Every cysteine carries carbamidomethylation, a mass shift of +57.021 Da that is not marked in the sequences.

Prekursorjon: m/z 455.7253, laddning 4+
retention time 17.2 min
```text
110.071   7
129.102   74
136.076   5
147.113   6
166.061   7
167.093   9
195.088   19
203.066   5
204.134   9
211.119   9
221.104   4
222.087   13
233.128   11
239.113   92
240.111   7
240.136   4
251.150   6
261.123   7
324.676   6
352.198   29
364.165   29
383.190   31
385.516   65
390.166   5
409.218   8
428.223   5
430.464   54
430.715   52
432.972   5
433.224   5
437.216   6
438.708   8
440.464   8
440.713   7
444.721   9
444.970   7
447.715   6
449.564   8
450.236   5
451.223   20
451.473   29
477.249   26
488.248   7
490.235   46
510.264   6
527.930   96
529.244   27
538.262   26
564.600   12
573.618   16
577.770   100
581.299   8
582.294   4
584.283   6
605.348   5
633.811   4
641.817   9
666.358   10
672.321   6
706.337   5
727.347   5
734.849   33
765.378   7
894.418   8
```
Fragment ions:
  147.11 y1
  204.13 y2
  364.17 y3
  477.25 y4
  605.35 y5
  765.38 y6
  383.19 y6++
  894.42 y7
  447.72 y7++
  529.24 y8++
  577.77 y9++
  385.52 y9+++
  641.82 y10++
  706.34 y11++
  734.85 y12++
  490.24 y12+++
  527.93 y13+++
  573.62 y14+++
  430.46 y14++++
  239.11 b2
  352.20 b3
  409.22 b4
  538.26 b5
  666.36 b6
  672.32 b11++
  129.10 y1-H2O
  438.71 y7-H2O++
  221.10 b2-H2O
  324.68 b6-H2O++
  211.12 a2
  510.26 a5
  451.22 precursor-H2O++++
  451.47 precursor-NH3++++
  233.13 internal PY-CO
  251.15 internal HI
  261.12 internal PY
  390.17 internal PYE
  437.22 internal HIGE
  110.07 immonium H
  136.08 immonium Y
  430.72 y14++++ 13C
Leading candidate: THIGEKPYECKICGK
Posterior probability: 99%
Alternatives: none
Formula: C78H126N22O24S2; Theoretical neutral mass: 1818.8757 Da; Intensity explained: 86%; Cleavages seen: 14 of 14

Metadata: Conditions of this sample: run type: standard. Fragmentation: HCD. No biological sample was used; the peptides were synthesised.